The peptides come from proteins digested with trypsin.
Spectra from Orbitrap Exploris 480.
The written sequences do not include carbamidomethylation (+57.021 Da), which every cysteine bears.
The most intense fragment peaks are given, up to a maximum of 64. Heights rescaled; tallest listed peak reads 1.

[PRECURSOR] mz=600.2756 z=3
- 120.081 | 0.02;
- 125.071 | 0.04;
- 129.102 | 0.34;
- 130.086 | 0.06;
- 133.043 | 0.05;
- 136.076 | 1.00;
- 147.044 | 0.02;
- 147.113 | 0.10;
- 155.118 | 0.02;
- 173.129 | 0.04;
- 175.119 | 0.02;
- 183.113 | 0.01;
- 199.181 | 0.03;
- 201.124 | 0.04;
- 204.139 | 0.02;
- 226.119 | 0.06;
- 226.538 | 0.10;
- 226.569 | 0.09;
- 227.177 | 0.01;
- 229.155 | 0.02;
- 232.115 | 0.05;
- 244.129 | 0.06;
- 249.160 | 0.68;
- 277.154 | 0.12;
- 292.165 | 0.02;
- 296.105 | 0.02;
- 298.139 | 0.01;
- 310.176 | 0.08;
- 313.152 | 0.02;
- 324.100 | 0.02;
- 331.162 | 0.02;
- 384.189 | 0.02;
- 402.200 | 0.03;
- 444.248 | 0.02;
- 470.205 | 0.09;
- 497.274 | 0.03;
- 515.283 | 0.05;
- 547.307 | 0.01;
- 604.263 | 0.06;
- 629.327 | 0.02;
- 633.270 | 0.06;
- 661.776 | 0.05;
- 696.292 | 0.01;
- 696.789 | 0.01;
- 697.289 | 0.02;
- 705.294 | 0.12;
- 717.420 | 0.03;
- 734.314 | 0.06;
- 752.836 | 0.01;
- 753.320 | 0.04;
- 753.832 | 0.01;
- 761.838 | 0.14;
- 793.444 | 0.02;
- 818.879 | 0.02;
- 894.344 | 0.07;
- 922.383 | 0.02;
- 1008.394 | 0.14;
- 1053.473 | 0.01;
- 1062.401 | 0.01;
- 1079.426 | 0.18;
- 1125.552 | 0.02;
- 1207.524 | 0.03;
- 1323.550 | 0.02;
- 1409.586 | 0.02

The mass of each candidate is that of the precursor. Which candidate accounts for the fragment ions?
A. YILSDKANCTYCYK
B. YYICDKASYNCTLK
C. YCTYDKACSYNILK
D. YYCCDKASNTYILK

Choice A (YILSDKANCTYCYK).

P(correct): 99%
Explained peaks:
- y1-H2O, 129.102
- y1-NH3, 130.086
- C(cam) immonium, 133.043
- Y immonium, 136.076
- y1, 147.113
- LS-CO internal, 173.129
- LS-H2O internal, 183.113
- IL-CO internal, 199.181
- LS internal, 201.124
- IL internal, 227.177
- DK internal, 244.129
- a2, 249.160
- b2, 277.154
- y2-H2O, 292.165
- YC-CO internal, 296.105
- y2, 310.176
- SDK-H2O internal, 313.152
- YC internal, 324.100
- SDK internal, 331.162
- SDKA internal, 402.200
- LSDK internal, 444.248
- y3, 470.205
- y9^2, 604.263
- y4, 633.270
- y10^2, 661.776
- y11-H2O^2, 696.292
- y11-NH3^2, 696.789
- y11-NH3^2 M+1, 697.289
- y11^2, 705.294
- y5, 734.314
- y12-H2O^2, 752.836
- y12-NH3^2, 753.320
- y12^2, 761.838
- y6, 894.344
- y7, 1008.394
- y8-NH3, 1062.401
- y8, 1079.426
- y9, 1207.524
- y11, 1409.586